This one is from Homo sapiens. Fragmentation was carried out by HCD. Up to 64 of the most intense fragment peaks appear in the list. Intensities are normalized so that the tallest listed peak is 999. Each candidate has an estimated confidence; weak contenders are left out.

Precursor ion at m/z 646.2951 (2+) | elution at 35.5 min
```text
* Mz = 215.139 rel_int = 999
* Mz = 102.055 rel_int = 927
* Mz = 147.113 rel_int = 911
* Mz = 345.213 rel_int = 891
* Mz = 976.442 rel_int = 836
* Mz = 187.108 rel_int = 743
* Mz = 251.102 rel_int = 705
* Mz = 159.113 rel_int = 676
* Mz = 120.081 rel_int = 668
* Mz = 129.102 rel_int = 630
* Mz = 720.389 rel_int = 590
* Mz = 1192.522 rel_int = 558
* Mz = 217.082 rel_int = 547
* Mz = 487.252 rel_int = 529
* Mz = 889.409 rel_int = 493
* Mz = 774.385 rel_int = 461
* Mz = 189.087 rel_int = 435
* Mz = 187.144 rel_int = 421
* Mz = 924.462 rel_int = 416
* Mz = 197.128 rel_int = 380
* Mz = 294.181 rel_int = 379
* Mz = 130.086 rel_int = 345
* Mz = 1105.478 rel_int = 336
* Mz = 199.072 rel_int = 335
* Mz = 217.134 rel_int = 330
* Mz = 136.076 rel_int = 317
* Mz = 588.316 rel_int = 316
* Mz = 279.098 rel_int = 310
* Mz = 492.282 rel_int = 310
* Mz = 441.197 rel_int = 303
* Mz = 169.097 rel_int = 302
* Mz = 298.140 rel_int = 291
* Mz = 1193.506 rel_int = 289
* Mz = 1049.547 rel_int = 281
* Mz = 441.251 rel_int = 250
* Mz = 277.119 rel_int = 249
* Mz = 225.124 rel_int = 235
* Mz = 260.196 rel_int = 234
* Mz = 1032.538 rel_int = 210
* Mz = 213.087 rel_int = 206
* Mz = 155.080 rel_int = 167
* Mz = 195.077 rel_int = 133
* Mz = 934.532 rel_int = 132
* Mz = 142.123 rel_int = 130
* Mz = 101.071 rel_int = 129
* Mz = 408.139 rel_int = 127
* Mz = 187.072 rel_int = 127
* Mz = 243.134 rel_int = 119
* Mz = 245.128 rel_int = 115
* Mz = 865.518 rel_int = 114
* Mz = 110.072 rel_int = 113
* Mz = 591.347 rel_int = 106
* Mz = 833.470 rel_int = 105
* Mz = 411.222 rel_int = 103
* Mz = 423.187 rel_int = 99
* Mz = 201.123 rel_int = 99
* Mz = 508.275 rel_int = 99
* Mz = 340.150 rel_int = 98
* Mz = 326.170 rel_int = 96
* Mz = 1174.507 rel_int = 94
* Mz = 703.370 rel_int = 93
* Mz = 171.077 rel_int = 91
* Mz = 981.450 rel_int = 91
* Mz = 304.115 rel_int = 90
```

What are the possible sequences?
VSESN(deam)GEFFFK, 99%

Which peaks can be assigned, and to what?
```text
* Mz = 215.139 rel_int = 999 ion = ?
* Mz = 102.055 rel_int = 927 ion = immonium E
* Mz = 147.113 rel_int = 911 ion = y1
* Mz = 345.213 rel_int = 891 ion = ?
* Mz = 976.442 rel_int = 836 ion = y8
* Mz = 187.108 rel_int = 743 ion = b2
* Mz = 251.102 rel_int = 705 ion = ?
* Mz = 159.113 rel_int = 676 ion = a2
* Mz = 120.081 rel_int = 668 ion = immonium F
* Mz = 129.102 rel_int = 630 ion = y1-H2O
* Mz = 720.389 rel_int = 590 ion = ?
* Mz = 1192.522 rel_int = 558 ion = y10
* Mz = 217.082 rel_int = 547 ion = ?
* Mz = 487.252 rel_int = 529 ion = ?
* Mz = 889.409 rel_int = 493 ion = y7
* Mz = 774.385 rel_int = 461 ion = y6
* Mz = 189.087 rel_int = 435 ion = ?
* Mz = 187.144 rel_int = 421 ion = ?
* Mz = 924.462 rel_int = 416 ion = ?
* Mz = 197.128 rel_int = 380 ion = ?
* Mz = 294.181 rel_int = 379 ion = y2
* Mz = 130.086 rel_int = 345 ion = y1-NH3
* Mz = 1105.478 rel_int = 336 ion = y9
* Mz = 199.072 rel_int = 335 ion = ?
* Mz = 217.134 rel_int = 330 ion = ?
* Mz = 136.076 rel_int = 317 ion = ?
* Mz = 588.316 rel_int = 316 ion = y4
* Mz = 279.098 rel_int = 310 ion = ?
* Mz = 492.282 rel_int = 310 ion = ?
* Mz = 441.197 rel_int = 303 ion = ?
* Mz = 169.097 rel_int = 302 ion = b2-H2O
* Mz = 298.140 rel_int = 291 ion = b3-H2O
* Mz = 1193.506 rel_int = 289 ion = ?
* Mz = 1049.547 rel_int = 281 ion = ?
* Mz = 441.251 rel_int = 250 ion = y3
* Mz = 277.119 rel_int = 249 ion = ?
* Mz = 225.124 rel_int = 235 ion = ?
* Mz = 260.196 rel_int = 234 ion = ?
* Mz = 1032.538 rel_int = 210 ion = ?
* Mz = 213.087 rel_int = 206 ion = ?
* Mz = 155.080 rel_int = 167 ion = ?
* Mz = 195.077 rel_int = 133 ion = ?
* Mz = 934.532 rel_int = 132 ion = ?
* Mz = 142.123 rel_int = 130 ion = ?
* Mz = 101.071 rel_int = 129 ion = ?
* Mz = 408.139 rel_int = 127 ion = ?
* Mz = 187.072 rel_int = 127 ion = ?
* Mz = 243.134 rel_int = 119 ion = ?
* Mz = 245.128 rel_int = 115 ion = ?
* Mz = 865.518 rel_int = 114 ion = ?
* Mz = 110.072 rel_int = 113 ion = ?
* Mz = 591.347 rel_int = 106 ion = ?
* Mz = 833.470 rel_int = 105 ion = ?
* Mz = 411.222 rel_int = 103 ion = ?
* Mz = 423.187 rel_int = 99 ion = ?
* Mz = 201.123 rel_int = 99 ion = ?
* Mz = 508.275 rel_int = 99 ion = ?
* Mz = 340.150 rel_int = 98 ion = ?
* Mz = 326.170 rel_int = 96 ion = ?
* Mz = 1174.507 rel_int = 94 ion = y10-H2O
* Mz = 703.370 rel_int = 93 ion = ?
* Mz = 171.077 rel_int = 91 ion = ?
* Mz = 981.450 rel_int = 91 ion = ?
* Mz = 304.115 rel_int = 90 ion = SES internal
```
Likely also present: ELDTIEVFPTK/2 at m/z 646.34, with b2 (243.134); y3 (345.213); y4 (492.282); y5 (591.347); y6 (720.389); y9 (1049.547)